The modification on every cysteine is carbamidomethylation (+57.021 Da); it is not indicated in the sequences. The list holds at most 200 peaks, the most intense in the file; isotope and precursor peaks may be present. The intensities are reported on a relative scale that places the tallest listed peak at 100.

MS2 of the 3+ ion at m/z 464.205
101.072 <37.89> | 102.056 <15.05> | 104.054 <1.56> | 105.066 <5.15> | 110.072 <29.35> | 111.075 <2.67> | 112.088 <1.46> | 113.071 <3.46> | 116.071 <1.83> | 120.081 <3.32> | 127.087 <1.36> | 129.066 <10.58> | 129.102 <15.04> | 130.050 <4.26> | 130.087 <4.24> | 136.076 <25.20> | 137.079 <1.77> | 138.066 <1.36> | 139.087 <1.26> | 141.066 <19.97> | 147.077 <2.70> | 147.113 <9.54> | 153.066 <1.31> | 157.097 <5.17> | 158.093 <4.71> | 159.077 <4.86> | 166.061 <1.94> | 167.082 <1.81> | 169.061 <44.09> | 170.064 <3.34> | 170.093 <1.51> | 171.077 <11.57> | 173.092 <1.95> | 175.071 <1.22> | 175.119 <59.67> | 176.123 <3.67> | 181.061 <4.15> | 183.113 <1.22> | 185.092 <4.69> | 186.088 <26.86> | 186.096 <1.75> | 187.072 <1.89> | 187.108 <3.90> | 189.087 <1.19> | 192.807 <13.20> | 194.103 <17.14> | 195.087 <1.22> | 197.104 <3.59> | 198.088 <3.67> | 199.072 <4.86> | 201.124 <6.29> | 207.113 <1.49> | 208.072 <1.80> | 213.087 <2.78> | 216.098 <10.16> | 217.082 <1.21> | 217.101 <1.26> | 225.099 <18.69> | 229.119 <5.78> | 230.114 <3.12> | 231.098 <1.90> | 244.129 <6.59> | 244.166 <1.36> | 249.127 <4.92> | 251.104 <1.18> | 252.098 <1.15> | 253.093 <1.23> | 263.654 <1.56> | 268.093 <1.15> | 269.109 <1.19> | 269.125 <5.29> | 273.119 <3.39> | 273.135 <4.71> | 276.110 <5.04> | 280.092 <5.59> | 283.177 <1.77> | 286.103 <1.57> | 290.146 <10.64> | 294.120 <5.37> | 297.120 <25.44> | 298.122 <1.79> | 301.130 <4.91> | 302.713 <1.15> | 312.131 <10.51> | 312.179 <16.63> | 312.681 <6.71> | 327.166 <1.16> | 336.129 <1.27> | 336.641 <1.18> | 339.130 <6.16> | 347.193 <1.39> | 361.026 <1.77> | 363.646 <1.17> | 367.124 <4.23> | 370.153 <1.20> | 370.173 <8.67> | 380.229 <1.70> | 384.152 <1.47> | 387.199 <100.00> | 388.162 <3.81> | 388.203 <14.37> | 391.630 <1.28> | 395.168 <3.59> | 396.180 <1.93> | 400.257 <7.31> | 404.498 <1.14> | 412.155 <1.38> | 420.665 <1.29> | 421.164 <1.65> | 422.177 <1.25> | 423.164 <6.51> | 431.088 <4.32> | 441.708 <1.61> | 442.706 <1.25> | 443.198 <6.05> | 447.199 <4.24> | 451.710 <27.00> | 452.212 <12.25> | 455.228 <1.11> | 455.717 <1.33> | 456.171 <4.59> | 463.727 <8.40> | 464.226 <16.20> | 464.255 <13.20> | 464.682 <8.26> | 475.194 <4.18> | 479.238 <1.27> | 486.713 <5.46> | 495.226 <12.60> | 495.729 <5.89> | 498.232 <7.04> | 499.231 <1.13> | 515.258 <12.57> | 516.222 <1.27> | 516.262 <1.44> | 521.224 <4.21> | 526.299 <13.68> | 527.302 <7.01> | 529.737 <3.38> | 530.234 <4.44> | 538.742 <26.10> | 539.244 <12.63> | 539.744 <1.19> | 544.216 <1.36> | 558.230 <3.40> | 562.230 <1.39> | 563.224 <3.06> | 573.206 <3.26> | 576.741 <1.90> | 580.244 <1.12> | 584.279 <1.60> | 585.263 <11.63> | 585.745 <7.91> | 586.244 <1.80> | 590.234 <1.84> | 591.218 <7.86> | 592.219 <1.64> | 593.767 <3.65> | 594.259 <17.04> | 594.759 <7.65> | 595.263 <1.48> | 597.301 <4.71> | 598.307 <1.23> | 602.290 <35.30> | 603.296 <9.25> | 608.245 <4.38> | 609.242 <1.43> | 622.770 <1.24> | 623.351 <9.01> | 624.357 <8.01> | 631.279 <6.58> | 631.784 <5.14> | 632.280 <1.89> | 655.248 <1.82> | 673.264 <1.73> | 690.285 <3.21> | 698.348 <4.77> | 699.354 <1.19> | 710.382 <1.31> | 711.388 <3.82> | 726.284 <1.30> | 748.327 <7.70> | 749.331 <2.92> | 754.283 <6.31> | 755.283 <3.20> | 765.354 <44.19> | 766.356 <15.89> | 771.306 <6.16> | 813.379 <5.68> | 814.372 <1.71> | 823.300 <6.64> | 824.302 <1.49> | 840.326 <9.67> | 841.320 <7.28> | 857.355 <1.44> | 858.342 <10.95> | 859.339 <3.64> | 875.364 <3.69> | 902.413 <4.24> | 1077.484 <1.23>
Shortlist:
#1 Q(deam)GQSSHYSQPDR, weak
#2 QGQ(deam)SSHYSQPDR, weak
Same sequence; the site is what is uncertain.
From protein: Repetin (RPTN, Q6XPR3)
Assignments (top candidate): 101.072 immonium Q | 102.056 a1 | 110.072 immonium H | 111.075 immonium H isotope | 112.088 immonium R-17 | 136.076 immonium Y | 137.079 immonium Y isotope | 147.077 int SS-28 | 158.093 y1-17 | 159.077 a2 | 169.061 b2-18 | 170.064 b2-18 isotope | 175.071 int SS | 175.119 y1 | 176.123 y1 isotope | 185.092 int PD-28 | 186.088 int GQ | 187.072 b2 | 194.103 y3^2+ | 197.104 int SH-28 | 198.088 int QS-18 | 213.087 int PD | 216.098 int QS | 217.101 int QS isotope | 225.099 int SH | 249.127 y4-18^2+ | 251.104 int YS | 273.119 y2-17 | 273.135 int HY-28 | 290.146 y2 | 294.120 int SSH-18 | 297.120 b3-18 | 298.122 b3-18 isotope | 301.130 int HY | 312.131 int SSH | 370.153 int SHY-18 | 370.173 y3-17 | 384.152 b4-18 | 387.199 y3 | 388.162 int SHY | 388.203 y3 isotope | 443.198 y7-17^2+ | 451.710 y7^2+ | 452.212 y7^2+ isotope | 475.194 int SSHY | 486.713 y8-17^2+ | 495.226 y8^2+ | 495.729 y8^2+ isotope | 498.232 y4-17 | 499.231 y4-17 isotope | 515.258 y4 | 516.222 int HYSQ | 516.262 y4 isotope | 529.737 y9-18^2+ | 530.234 y9-17^2+ | 538.742 y9^2+ | 539.244 y9^2+ isotope | 539.744 y9^2+ 2nd isotope | 584.279 y5-18 | 585.263 y5-17 | 593.767 y10-18^2+ | 594.259 y10-17^2+ | 594.759 y10-17^2+ isotope | 595.263 y10-17^2+ 2nd isotope | 602.290 y5 | 603.296 y5 isotope | 608.245 b6-18 | 622.770 y11-17^2+ | 631.279 y11^2+ | 631.784 y11^2+ isotope | 632.280 y11^2+ 2nd isotope | 748.327 y6-17 | 749.331 y6-17 isotope | 765.354 y6 | 766.356 y6 isotope | 771.306 b7-18 | 858.342 b8-18 | 859.339 b8-18 isotope | 902.413 y7

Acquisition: Organism(s): Homo sapiens. Sample conditions: material: saliva; clinical group: healthy; fraction: 1. Enzyme used for proteolysis: trypsin. For these spectra the fragmentation method was HCD.